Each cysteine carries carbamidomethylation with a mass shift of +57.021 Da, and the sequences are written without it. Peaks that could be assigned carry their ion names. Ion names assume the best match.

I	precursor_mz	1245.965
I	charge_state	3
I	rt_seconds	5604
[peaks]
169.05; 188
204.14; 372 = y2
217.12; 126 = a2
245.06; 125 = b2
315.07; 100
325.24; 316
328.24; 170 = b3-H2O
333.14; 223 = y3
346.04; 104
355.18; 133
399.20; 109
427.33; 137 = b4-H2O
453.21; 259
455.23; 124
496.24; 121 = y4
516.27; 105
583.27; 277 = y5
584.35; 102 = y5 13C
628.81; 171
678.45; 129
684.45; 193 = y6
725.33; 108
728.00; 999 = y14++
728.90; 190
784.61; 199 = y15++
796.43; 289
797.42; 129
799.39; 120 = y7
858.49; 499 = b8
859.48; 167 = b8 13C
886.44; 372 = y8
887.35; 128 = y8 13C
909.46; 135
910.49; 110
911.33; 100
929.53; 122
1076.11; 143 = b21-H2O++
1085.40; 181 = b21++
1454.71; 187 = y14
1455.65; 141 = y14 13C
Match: MLTVGDKLPAFTVPVQQGTNALPAGETISDTSYEGK
How sure: medium
Competing matches: MLTVGDKLPAFTVPVQQGTNALPAGETLSDTSYEGK [very low]
Mass alone cannot separate the I and L versions.
Observed mass: 3734.873 Da

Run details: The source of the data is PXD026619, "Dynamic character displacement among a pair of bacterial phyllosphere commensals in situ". Species in the dataset: Rhizobium sp. Leaf68 and Sphingomonas sp. Leaf257. Proteolysis was carried out with trypsin. Spectra were acquired by HCD fragmentation; the instrument was Orbitrap Fusion. Fragments were measured at unit resolution, so match them within 0.5 m/z.